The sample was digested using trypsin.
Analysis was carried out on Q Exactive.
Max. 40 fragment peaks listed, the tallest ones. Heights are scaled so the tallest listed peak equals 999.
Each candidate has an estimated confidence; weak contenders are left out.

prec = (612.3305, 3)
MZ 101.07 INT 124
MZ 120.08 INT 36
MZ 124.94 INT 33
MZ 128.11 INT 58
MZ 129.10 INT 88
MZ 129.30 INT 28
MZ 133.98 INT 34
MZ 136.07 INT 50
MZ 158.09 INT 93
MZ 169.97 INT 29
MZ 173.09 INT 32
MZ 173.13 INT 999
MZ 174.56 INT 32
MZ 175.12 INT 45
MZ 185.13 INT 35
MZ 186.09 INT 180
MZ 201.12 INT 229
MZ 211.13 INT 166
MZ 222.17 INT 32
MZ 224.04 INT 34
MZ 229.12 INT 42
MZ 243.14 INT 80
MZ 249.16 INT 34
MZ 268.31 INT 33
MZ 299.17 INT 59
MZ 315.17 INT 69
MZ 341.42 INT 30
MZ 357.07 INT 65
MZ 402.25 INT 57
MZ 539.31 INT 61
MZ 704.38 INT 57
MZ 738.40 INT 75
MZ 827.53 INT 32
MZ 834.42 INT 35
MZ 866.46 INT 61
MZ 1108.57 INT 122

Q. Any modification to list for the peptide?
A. No, there is none to report.

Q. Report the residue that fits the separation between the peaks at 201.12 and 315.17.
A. The gap amounts to 114.05; the matching residue is asparagine (N) at residue mass 114.04.

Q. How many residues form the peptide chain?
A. It has 16 residues.

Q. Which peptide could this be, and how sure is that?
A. TVNALEVELQAQHNLR
Assignment confidence: 99%

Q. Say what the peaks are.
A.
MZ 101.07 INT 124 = immonium Q
MZ 120.08 INT 36 = unassigned
MZ 124.94 INT 33 = unassigned
MZ 128.11 INT 58 = unassigned
MZ 129.10 INT 88 = unassigned
MZ 129.30 INT 28 = unassigned
MZ 133.98 INT 34 = unassigned
MZ 136.07 INT 50 = unassigned
MZ 158.09 INT 93 = y(1)-NH3
MZ 169.97 INT 29 = unassigned
MZ 173.09 INT 32 = unassigned
MZ 173.13 INT 999 = a(2)
MZ 174.56 INT 32 = unassigned
MZ 175.12 INT 45 = y(1)
MZ 185.13 INT 35 = int. AL
MZ 186.09 INT 180 = int. NA
MZ 201.12 INT 229 = b(2)
MZ 211.13 INT 166 = unassigned
MZ 222.17 INT 32 = unassigned
MZ 224.04 INT 34 = unassigned
MZ 229.12 INT 42 = int. EV
MZ 243.14 INT 80 = int. LE
MZ 249.16 INT 34 = unassigned
MZ 268.31 INT 33 = unassigned
MZ 299.17 INT 59 = int. NAL
MZ 315.17 INT 69 = b(3)
MZ 341.42 INT 30 = unassigned
MZ 357.07 INT 65 = unassigned
MZ 402.25 INT 57 = y(3)
MZ 539.31 INT 61 = y(4)
MZ 704.38 INT 57 = unassigned
MZ 738.40 INT 75 = y(6)
MZ 827.53 INT 32 = unassigned
MZ 834.42 INT 35 = unassigned
MZ 866.46 INT 61 = y(7)
MZ 1108.57 INT 122 = y(9)